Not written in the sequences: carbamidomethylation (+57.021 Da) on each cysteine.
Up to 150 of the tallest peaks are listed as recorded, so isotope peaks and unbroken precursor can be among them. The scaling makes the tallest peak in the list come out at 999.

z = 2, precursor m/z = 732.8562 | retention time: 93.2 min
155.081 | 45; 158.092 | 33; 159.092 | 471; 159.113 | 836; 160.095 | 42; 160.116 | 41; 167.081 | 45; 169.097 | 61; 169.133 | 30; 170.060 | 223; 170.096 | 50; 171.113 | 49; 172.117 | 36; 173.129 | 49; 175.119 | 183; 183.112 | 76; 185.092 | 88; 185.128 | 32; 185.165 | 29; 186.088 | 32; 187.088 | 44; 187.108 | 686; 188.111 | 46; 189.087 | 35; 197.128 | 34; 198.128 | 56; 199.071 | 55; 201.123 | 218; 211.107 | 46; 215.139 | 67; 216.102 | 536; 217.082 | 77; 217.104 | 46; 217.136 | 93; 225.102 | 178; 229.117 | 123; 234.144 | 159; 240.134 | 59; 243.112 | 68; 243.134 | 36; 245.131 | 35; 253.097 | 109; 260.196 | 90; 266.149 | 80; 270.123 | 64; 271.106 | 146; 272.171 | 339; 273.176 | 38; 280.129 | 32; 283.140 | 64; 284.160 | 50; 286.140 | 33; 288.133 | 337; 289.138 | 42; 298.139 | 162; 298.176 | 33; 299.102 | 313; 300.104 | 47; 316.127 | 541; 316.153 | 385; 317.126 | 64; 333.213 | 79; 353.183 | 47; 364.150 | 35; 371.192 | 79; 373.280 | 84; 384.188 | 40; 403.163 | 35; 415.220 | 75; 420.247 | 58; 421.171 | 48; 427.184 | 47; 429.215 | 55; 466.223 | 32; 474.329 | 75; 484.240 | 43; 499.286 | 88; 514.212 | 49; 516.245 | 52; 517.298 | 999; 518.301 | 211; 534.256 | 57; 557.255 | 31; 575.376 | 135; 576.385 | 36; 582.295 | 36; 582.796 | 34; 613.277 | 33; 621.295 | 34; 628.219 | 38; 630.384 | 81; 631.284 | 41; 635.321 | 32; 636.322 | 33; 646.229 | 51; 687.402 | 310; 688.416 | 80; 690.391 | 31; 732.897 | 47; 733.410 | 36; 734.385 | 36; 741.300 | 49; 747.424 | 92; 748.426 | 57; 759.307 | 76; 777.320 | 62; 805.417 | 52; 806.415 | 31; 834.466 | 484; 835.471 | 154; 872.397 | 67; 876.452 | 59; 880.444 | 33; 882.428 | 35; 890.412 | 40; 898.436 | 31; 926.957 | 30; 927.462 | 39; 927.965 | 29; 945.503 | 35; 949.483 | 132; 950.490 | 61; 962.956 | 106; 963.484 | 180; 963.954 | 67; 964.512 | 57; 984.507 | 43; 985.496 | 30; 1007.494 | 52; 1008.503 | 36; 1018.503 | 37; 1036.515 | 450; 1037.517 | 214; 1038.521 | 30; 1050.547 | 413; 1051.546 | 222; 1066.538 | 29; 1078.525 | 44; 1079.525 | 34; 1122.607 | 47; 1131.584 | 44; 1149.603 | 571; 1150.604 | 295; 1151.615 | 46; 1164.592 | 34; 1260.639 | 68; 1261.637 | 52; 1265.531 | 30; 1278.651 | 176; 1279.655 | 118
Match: MSPAAMAALAYPDR
Confidence: fairly confident
Theoretical neutral mass: 1463.6901 Da; Precursor error: +5.3 ppm; Backbone bonds with an ion: 7 of 13; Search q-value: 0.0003; Protein match: ATP-dependent helicase HrpB (hrpB, Q5LUT1); Position in protein: 501-514; Organism: Ruegeria pomeroyi; Observed mass: 1463.698 Da
Ions assigned:
- 175.119: y1
- 621.295: y5
- 805.417: y7
- 876.452: y8
- 1007.494: y9
- 1078.525: y10
- 316.127: b3
- 158.092: y1-NH3
- 288.133: a3
- 289.138: a3 isotope
- 806.415: y7 isotope
- 1008.503: y9 isotope
- 1079.525: y10 isotope
Likely co-fragmented peptide: SVEVSEFGLPSVSK (2+), giving b2 187.108, y2 234.144, y3 333.213, b4 415.220, y4 420.247, y5 517.298, y7 687.402, y8 834.466, y10 1050.547, y11 1149.603, y12 1278.651

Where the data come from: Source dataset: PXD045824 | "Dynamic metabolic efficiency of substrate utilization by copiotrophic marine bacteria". Organisms in this study: Alteromonas macleodii and Ruegeria pomeroyi DSS-3. The sample: strain: DSS-3; material: cells; medium: glucose + acetate. The digestion used trypsin. MS used: Orbitrap Fusion.